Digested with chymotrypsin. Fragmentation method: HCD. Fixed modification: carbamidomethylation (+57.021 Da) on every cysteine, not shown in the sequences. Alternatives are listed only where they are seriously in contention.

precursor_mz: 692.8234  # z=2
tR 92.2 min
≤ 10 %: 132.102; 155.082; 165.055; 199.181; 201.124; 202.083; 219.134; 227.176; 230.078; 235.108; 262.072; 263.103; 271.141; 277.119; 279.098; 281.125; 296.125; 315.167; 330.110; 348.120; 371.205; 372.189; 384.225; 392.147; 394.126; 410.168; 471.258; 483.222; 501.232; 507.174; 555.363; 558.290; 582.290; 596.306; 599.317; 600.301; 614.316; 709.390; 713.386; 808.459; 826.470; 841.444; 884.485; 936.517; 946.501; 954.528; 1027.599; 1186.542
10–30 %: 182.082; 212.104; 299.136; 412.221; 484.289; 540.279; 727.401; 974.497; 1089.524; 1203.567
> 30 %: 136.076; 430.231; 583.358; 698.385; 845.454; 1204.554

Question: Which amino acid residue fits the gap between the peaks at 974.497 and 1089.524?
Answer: The distance between the peaks is 115.027, which fits the residue mass of aspartate (D), 115.027.

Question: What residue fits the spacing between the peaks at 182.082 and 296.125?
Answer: The residue mass of asparagine (N) is 114.043, which matches the gap of 114.043.

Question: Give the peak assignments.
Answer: 182.082 is y1 +Y; 296.125 is y2 +N; 371.205 is b3 +RVD; 484.289 is b4 +L; 583.358 is b5 +V; 698.385 is b6 +D; 845.454 is b7 +F; 974.497 is b8 +E; 1089.524 is b9 +D; 1203.567 is b10 +N; 279.098 is y2-NH3; 394.126 is y3-NH3; 1186.542 is b10-NH3; 555.363 is a5; 946.501 is a8; 202.083 is internal DN-CO; 230.078 is internal DN; 235.108 is internal DF-CO; 263.103 is internal DF; 277.119 is internal FE; 392.147 is internal DFE; 507.174 is internal DFED; 136.076 is imm Y

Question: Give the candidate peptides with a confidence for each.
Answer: RVDLVDFEDNY
Confidence: 99%
Next best: -